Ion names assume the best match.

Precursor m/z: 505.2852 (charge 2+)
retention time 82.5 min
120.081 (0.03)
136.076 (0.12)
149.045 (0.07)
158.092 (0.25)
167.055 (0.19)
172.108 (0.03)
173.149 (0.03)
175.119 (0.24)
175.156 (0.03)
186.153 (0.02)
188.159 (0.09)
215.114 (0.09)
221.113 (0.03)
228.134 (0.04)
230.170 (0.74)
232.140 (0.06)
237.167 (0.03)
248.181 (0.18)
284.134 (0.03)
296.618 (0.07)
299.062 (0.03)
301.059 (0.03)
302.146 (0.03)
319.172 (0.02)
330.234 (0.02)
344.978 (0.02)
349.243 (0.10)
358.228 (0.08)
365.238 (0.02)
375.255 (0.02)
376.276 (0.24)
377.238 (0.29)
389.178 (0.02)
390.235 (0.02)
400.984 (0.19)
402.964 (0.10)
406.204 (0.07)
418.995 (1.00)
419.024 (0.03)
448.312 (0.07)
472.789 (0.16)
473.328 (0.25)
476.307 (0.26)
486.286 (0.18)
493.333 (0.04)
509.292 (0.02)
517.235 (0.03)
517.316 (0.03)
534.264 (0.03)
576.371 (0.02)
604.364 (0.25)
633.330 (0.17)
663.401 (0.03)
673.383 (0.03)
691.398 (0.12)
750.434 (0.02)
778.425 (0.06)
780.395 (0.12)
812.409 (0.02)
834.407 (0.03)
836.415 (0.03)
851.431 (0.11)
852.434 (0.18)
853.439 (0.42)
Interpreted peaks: 175.119 y1, 232.140 y2, 319.172 y3, 406.204 y4, 534.264 y5, 633.330 y6, 377.238 b1, 476.307 b2, 604.364 b3, 691.398 b4, 778.425 b5, 158.092 y1-NH3, 215.114 y2-NH3, 302.146 y3-NH3, 389.178 y4-NH3, 517.235 y5-NH3, 673.383 b4-H2O, 349.243 a1, 448.312 a2, 576.371 a3, 663.401 a4, 750.434 a5, 120.081 F immonium, 230.170 cleaved tag
Assignment: (tmt)-FVQSSGR 0.99
Modifications: a TMT 6/10/11-plex tag on the N-terminus
Molecular formula: C41[13C]4H73N12[15N]O13
Precursor error: +0.3 ppm
Source protein: Centrosomal protein of 170 kDa (CEP170, Q5SW79)
Species: Homo sapiens
Order not fixed by the main ion series: none

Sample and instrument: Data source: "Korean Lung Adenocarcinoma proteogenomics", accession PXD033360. The material is from Homo sapiens. Sample details: material: lung tissue; clinical group: never-smoker lung adenocarcinoma without EGFR or ALK alteration; extract: tryptic peptides, high-pH reversed-phase fraction, global proteome; fraction: 5. Proteins were cut into peptides with trypsin. Measured on Q Exactive (HCD).